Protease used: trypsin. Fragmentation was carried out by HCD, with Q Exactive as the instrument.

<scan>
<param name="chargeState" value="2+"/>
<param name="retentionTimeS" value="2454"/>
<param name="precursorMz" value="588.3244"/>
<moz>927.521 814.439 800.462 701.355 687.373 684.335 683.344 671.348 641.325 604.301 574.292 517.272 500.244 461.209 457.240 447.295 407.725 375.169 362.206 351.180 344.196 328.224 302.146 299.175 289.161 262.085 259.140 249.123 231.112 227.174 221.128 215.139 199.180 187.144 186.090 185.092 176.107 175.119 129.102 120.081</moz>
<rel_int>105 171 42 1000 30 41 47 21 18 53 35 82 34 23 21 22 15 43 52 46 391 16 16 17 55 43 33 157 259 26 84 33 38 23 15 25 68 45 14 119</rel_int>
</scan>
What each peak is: y1 +R (175.119), y5 (517.272), y5^2+ (259.140), y6 +S (604.301), y7 +P (701.355), y7^2+ (351.180), y8 +L (814.439), y8^2+ (407.725), y9 +I (927.521), b2 +FT (249.123), b3 +I (362.206), y3-17 (302.146), y5-17 (500.244), y7-18 (683.344), y7-17 (684.335), b2-18 (231.112), b3-18 (344.196), a2 (221.128), PS internal (185.092), TI-28 internal (187.144), IL-28 internal (199.180), TI internal (215.139), IL internal (227.174), TIL internal (328.224), F immonium (120.081)
Top hit: FTILPSPTGSR, very high
PTMs: none; Elemental formula: C53H86N14O16; Theoretical neutral mass: 1174.6346 Da; Error: -0.3 ppm; Intensity explained: 86%; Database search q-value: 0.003; Precursor neutral mass: 1174.634 Da